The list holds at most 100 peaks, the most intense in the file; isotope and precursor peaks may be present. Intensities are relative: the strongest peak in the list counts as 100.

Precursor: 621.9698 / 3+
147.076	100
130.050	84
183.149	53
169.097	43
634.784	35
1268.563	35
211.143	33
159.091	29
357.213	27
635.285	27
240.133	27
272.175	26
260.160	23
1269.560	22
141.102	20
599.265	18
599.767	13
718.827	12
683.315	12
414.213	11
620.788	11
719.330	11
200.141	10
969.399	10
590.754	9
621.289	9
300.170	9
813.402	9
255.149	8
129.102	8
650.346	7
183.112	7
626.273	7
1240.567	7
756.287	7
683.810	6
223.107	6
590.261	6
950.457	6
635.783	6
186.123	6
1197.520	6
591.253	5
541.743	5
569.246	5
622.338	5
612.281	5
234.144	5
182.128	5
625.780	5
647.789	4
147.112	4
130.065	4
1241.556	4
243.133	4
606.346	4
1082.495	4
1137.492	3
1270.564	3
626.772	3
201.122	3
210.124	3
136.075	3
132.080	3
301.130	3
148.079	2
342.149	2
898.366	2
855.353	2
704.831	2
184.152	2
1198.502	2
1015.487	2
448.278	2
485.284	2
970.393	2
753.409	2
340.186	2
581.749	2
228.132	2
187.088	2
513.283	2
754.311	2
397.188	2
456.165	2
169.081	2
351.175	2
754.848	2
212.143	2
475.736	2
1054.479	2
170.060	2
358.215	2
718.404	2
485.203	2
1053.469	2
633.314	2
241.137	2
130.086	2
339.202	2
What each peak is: 147.076 -> y1, 260.160 -> y2, 357.213 -> y3, 300.170 -> b2, 414.213 -> b3, 513.283 -> b4, 650.346 -> b5, 813.402 -> b6, 950.457 -> b7, 475.736 -> b7(2+), 1053.469 -> b8, 1197.520 -> b10, 599.265 -> b10(2+), 1268.563 -> b11, 634.784 -> b11(2+), 683.315 -> b12(2+), 718.827 -> b13(2+), 130.050 -> y1-NH3, 243.133 -> y2-NH3, 339.202 -> y3-H2O, 340.186 -> y3-NH3, 397.188 -> b3-NH3, 633.314 -> b5-NH3, 590.261 -> b10-H2O(2+), 590.754 -> b10-NH3(2+), 625.780 -> b11-H2O(2+), 626.273 -> b11-NH3(2+), 272.175 -> a2, 485.284 -> a4, 1240.567 -> a11, 141.102 -> internal-AP-CO, 169.097 -> internal-AP, 183.149 -> internal-PL-CO, 200.141 -> internal-LN-CO, 211.143 -> internal-PL, 228.132 -> internal-LN, 240.133 -> internal-APA, 301.130 -> internal-HY, 351.175 -> internal-NVH, 136.075 -> immonium Y, 159.091 -> immonium W, 148.079 -> y1+i, 184.152 -> internal-PL-CO+i, 241.137 -> internal-APA+i, 358.215 -> y3+i, 591.253 -> b10-NH3(2+)+i, 599.767 -> b10(2+)+i, 626.772 -> b11-NH3(2+)+i, 635.285 -> b11(2+)+i, 635.783 -> b11(2+)+2i, 719.330 -> b13(2+)+i, 1054.479 -> b8+i, 1269.560 -> b11+i, 1270.564 -> b11+2i
Peptide call: WLNVHYHCSGAPAAPLQ, 99%
Modified residues: none; Matched intensity: 81%; Source protein: calcium/calmodulin-dependent protein kinase (CAMK2G, A0ABI7ZY29); Protein positions: 538-554; Measured neutral mass: 1862.888 Da; Stretches of unproven order: W1-L2, S9-G10

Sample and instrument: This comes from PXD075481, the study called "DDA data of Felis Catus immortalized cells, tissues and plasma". The biological source of the sample is Felis catus. Sample details: material: brain tissue; health: healthy. Proteolysis: trypsin. Mass spectrometer: Q Exactive HF. Fragmentation method: HCD.